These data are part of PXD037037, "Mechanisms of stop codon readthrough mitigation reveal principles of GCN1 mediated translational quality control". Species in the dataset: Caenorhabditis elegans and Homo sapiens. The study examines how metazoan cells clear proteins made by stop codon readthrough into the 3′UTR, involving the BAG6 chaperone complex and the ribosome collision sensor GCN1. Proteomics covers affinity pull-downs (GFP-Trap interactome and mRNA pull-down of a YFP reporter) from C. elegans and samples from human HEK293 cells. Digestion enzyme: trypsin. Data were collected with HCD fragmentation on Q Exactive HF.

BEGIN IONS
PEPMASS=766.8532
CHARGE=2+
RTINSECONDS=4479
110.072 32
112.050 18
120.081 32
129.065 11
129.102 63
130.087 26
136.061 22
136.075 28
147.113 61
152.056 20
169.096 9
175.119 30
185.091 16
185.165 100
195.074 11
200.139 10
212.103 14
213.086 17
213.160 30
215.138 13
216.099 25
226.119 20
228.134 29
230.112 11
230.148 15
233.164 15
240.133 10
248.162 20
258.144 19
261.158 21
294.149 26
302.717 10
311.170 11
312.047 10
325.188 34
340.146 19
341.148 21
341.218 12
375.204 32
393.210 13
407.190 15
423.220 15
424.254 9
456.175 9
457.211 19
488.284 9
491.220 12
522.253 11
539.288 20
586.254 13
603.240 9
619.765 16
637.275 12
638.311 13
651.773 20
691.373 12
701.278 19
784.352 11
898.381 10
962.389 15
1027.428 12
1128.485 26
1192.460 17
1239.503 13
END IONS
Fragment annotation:
* 147.11 = y1
* 294.15 = y2
* 457.21 = y3
* 586.25 = y4
* 701.28 = y5
* 962.39 = y7
* 1192.46 = y9
* 213.16 = b2
* 341.22 = b3
* 129.10 = y1-H2O
* 130.09 = y1-NH3
* 230.15 = y2-CH4SO
* 393.21 = y3-CH4SO
* 522.25 = y4-CH4SO
* 784.35 = y6-CH4SO
* 1128.49 = y9-CH4SO
* 651.77 = y10-H2O++
* 424.25 = b4-H2O
* 185.17 = a2
* 120.08 = immonium F
* 136.08 = immonium Y
Possible identities:
  LVQTENFDEYM[Oxidation]K | firm
Elemental formula: C67H101N15O24S | Precursor mass error: +3.5 ppm | Intensity explained: 44% | Bonds covered: 8 of 11 | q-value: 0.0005 | Protein's organism: Caenorhabditis elegans